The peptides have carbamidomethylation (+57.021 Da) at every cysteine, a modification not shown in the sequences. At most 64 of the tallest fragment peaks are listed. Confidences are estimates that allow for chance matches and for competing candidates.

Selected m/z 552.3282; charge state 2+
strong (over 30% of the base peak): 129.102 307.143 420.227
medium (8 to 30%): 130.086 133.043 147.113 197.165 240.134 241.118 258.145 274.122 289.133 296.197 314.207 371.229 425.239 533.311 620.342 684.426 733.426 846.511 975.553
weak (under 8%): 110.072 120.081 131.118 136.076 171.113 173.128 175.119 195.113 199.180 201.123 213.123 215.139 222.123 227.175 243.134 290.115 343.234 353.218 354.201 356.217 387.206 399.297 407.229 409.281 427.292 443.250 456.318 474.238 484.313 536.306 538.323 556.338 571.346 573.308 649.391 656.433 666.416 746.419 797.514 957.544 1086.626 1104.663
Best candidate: KEIISILCK
Estimated probability: 50%
Next best: KEILSILCK [50%]
Peaks accounted for, assuming the first: 129.102 [y1-H2O] | 130.086 [y1-NH3] | 133.043 [imm(C(cam))] | 147.113 [y1] | 173.128 [internal IS-CO] | 199.180 [internal II-CO] | 201.123 [internal IS] | 215.139 [internal EI-CO] | 227.175 [internal II] | 240.134 [b2-H2O] | 241.118 [b2-NH3] | 243.134 [internal EI] | 258.145 [b2] | 274.122 [internal LC] | 289.133 [y2-H2O] | 290.115 [y2-NH3] | 296.197 [internal IIS-H2O] | 307.143 [y2] | 314.207 [internal IIS] | 343.234 [a3] | 353.218 [b3-H2O] | 354.201 [b3-NH3] | 356.217 [internal EII] | 371.229 [b3] | 387.206 [internal ILC] | 420.227 [y3] | 427.292 [internal IISI] | 443.250 [internal EIIS] | 456.318 [a4] | 474.238 [internal SILC] | 484.313 [b4] | 533.311 [y4] | 571.346 [b5] | 620.342 [y5] | 656.433 [a6] | 666.416 [b6-H2O] | 684.426 [b6] | 733.426 [y6] | 797.514 [b7] | 846.511 [y7] | 957.544 [b8] | 975.553 [y8]

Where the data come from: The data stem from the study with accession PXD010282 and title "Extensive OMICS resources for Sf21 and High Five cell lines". The study covers Spodoptera frugiperda and Trichoplusia ni. Proteins were cut into peptides with trypsin. Charge deconvolution was applied to those fragments whose charge was readable.